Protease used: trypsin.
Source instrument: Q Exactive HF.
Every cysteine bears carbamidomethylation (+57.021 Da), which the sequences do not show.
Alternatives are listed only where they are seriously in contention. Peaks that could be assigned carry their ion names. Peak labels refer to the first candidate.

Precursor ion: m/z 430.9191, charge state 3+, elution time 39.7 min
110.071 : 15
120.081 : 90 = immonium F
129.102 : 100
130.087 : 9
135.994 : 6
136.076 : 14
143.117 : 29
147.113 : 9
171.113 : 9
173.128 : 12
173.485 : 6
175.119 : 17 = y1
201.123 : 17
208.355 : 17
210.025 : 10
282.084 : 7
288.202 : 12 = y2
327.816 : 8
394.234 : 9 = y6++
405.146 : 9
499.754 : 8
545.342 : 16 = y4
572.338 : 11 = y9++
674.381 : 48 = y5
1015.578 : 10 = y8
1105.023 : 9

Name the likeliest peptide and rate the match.
FKDLIEEKLR
Match confidence: 0.99
Not ruled out: none found

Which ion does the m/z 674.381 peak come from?
The ion observed at m/z 674.381 is y5. It represents the last 5 residues (EEKLR), charge 1+.

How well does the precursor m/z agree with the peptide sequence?
The calculated m/z equals 430.9187; accordingly, the error equals +0.9 ppm.